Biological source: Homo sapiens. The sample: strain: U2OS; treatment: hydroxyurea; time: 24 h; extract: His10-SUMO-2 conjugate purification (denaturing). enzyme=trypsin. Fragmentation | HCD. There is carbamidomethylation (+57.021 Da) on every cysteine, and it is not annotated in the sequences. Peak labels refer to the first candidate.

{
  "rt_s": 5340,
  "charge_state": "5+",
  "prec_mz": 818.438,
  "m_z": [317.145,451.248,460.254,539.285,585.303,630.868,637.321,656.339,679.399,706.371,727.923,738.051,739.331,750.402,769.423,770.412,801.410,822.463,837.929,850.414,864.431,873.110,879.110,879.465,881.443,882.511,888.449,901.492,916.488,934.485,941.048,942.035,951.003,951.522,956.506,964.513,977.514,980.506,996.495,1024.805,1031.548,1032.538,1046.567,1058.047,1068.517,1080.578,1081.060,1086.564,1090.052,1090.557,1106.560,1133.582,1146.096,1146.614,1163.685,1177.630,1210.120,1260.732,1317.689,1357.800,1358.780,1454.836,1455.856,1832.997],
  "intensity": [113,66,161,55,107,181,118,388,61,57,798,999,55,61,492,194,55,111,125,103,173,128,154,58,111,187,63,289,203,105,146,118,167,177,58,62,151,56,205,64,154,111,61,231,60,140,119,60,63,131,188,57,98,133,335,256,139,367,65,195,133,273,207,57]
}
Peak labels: 317.15 (b3); 460.25 (int(PPPPA)); 585.30 (y5); 630.87 (y12(2+)); 656.34 (y6); 679.40 (y13(2+)); 727.92 (y14(2+)); 769.42 (y7); 882.51 (y8); 1086.56 (b20(2+)); 1163.69 (y11); 1177.63 (b22-H2O(2+)); 1260.73 (y12); 1317.69 (b24(2+)); 1357.80 (y13); 1454.84 (y14)
Peptide matches:
#1 SQTEQTQPLSLSLKPDPLAHLSMMPPPPALLLAEATHK: 90%
Matched intensity: 38% | Backbone bonds with an ion: 10 of 37 | From protein: Transcription factor 7-like 2 (TCF7L2, Q9NQB0) | Location: 526-563 | Taxon: Homo sapiens | Observed mass: 4087.154 Da | Order taken from the database: S1-T3, E4-H20, L21-M24, P28-L30, E34-K38